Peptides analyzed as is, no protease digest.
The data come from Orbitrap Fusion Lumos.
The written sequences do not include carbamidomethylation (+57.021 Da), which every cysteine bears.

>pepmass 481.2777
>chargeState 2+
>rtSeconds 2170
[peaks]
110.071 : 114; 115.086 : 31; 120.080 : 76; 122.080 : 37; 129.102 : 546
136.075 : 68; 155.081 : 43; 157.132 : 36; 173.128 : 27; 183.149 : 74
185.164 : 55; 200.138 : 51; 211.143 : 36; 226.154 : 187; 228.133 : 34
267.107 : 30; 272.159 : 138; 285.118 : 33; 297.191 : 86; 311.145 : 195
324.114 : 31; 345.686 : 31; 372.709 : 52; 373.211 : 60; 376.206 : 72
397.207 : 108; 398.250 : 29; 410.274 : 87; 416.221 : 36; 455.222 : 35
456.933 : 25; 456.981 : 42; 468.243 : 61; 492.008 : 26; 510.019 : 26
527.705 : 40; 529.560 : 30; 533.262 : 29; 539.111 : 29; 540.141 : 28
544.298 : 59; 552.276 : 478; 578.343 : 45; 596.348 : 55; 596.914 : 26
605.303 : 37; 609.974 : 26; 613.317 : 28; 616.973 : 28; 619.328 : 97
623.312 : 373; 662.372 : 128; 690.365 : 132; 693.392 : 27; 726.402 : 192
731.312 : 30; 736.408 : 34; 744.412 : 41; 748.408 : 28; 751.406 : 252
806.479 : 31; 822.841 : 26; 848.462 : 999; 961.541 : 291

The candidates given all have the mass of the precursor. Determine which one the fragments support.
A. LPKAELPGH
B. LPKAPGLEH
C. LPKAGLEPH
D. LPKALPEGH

It's B: LPKAPGLEH. b and y ions that find a matching peak: 8 for A, 10 for B, 8 for C and 8 for D.

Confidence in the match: very strong
Ion assignments:
- immonium H, 110.07
- internal PG, 155.08
- a2, 183.15
- internal KA, 200.14
- b2, 211.14
- internal PK, 226.15
- y2-H2O, 267.11
- y2, 285.12
- internal PKA, 297.19
- y7^2+, 376.21
- internal PGLE, 397.21
- b4, 410.27
- y8-NH3^2+, 416.22
- y4, 455.22
- y5, 552.28
- y6-H2O, 605.30
- y6, 623.31
- y7, 751.41
- b8, 806.48
- y8, 848.46
- precursor, 961.54